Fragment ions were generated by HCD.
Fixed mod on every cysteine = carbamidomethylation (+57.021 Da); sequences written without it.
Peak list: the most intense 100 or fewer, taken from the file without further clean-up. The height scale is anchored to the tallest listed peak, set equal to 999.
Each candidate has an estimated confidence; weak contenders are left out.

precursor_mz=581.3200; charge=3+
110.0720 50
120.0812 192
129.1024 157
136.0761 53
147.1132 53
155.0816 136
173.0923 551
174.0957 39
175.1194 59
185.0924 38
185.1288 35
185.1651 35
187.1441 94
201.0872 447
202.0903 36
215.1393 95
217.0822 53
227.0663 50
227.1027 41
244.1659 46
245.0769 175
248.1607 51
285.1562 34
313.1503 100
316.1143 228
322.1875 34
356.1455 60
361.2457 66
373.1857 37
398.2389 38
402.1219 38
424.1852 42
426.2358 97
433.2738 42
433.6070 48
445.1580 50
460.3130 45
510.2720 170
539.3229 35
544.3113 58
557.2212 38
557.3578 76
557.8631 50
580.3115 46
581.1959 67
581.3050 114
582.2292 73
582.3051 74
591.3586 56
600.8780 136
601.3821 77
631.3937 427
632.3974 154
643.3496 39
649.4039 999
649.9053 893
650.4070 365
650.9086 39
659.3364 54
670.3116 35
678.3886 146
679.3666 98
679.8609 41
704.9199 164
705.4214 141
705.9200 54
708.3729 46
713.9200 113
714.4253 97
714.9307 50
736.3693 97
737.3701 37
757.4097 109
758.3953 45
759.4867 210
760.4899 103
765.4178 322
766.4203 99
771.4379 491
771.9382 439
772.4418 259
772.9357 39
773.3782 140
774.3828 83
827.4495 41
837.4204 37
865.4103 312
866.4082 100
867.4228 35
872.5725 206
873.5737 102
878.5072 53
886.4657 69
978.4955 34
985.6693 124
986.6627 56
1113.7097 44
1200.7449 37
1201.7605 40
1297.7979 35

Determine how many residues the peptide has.
16 residues.

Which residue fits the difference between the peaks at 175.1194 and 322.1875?
The match is phenylalanine (F): gap 147.0681, residue mass 147.0684.

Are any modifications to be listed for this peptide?
No, nothing to report.

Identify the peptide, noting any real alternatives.
1) AEDEPSGALLKPLVFR	99%

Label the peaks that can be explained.
mz,ion
649.4039,y12^2
649.9053,y12^2 iso1
173.0923,a2
771.4379,y14^2
201.0872,b2
771.9382,y14^2 iso1
631.3937,y5
650.4070,y12^2 iso2
772.4418,y14^2 iso2
316.1143,b3
759.4867,y6
872.5725,y7
120.0812,imm(F)
245.0769,int ED
704.9199,y13-H2O^2
632.3974,y5 iso1
705.4214,y13-H2O^2 iso1
600.8780,y11^2
713.9200,y13^2
760.4899,y6 iso1
873.5737,y7 iso1
313.1503,int PSGA
426.2358,int PSGAL
714.4253,y13^2 iso1
601.3821,y11^2 iso1
557.3578,y10^2
175.1194,y1
705.9200,y13-H2O^2 iso2
217.0822,int ED-CO
227.0663,int ED-H2O
557.8631,y10^2 iso1
445.1580,b4
714.9307,y13^2 iso2
1113.7097,y10
827.4495,y15-NH3^2
227.1027,int EP
650.9086,y12^2 iso3
174.0957,a2 iso1
185.0924,int PS
1200.7449,y11
202.0903,b2 iso1
185.1288,int AL
539.3229,int PSGALL
1297.7979,y12
322.1875,y2

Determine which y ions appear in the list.
y1, y2, y5, y6, y7, y10, y11, y12, y13 and y14.

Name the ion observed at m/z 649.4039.
Identity of m/z 649.4039: y12^2 - the last 12 residues (PSGALLKPLVFR), charge 2+.